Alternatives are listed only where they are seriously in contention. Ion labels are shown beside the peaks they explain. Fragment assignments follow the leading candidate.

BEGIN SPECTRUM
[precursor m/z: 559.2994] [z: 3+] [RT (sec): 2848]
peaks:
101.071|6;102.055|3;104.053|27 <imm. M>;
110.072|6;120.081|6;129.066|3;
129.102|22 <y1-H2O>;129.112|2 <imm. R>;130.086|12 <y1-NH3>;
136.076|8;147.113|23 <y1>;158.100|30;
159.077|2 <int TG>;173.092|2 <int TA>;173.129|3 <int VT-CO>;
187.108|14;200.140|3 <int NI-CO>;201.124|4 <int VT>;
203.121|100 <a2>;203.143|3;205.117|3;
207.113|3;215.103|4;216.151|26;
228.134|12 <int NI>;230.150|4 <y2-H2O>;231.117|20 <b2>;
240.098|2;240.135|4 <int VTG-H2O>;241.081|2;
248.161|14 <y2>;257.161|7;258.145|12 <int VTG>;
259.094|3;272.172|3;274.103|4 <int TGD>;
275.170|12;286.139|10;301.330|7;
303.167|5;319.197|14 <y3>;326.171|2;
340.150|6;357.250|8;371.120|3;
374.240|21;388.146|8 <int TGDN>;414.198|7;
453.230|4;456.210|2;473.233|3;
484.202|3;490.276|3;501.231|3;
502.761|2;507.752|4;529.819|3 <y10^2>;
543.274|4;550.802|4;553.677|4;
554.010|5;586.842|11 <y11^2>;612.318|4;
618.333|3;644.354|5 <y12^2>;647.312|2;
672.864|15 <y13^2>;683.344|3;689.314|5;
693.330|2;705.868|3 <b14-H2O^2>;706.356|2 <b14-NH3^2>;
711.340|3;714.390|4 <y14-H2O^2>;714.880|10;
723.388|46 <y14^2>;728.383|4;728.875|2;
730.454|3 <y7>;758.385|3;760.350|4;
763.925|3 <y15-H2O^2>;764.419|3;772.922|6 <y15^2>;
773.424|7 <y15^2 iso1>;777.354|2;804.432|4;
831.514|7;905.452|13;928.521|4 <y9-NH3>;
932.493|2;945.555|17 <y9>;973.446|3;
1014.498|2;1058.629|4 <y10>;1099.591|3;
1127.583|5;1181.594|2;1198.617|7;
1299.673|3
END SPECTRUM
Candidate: MVTGDNINTARAIATK (0.99)
Calculated mass: 1674.8723 Da
Precursor error: +2.4 ppm
Explained intensity: 54%
Bonds covered: 11 of 15
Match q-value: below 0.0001
Organism: Mus musculus
Observed mass: 1674.876 Da
Stretches of unproven order: N8-T9, A10-I13

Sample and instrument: Sample from Mus musculus. The sample: strain: C57BL/10J; extract: SDS lysate, MED FASP LysC and trypsin digest. Protease used: trypsin. The instrument in this experiment was Q Exactive HF; ions were fragmented by HCD.